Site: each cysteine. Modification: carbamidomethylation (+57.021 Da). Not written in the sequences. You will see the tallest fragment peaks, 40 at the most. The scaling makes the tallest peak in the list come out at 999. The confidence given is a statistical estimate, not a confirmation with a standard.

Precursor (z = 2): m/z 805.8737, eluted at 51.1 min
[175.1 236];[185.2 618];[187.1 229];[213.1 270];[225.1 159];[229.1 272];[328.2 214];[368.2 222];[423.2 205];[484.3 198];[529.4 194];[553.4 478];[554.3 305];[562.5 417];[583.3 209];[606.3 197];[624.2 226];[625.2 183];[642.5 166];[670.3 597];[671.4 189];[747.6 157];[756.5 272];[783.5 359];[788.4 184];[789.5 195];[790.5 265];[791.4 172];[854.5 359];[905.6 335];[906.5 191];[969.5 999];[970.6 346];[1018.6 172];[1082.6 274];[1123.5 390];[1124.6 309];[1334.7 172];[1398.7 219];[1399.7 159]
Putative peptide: VLDSNIDALSCM[Oxidation]EK - high, 99%
Mods: oxidation on M12 | Formula: C65H111N17O26S2 | Calculated mass: 1609.7328 Da | Precursor error: +0.1 ppm | Intensity explained: 51% | Bond coverage: 10 of 13 | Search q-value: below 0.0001 | Observed mass: 1609.733 Da | Order not fixed by the main ion series: S4-N5, M12-K14
Peak labels:
969.5: y8
185.2: a2
670.3: y5
783.5: y6
854.5: y7
970.6: y8 isotope
1082.6: y9
756.5: y13++
213.1: b2
1398.7: y12
328.2: b3
583.3: y4
423.2: y3
529.4: b5
671.4: y5 isotope
642.5: b6 or y11++
1399.7: y12 isotope
747.6: y13-H2O++

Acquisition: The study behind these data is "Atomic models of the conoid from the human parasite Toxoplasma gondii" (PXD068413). The origin of the sample is Toxoplasma gondii. Cleavage enzyme: trypsin. What were the spectra measured on? Orbitrap Eclipse. Fragment m/z values are accurate only to about 0.5.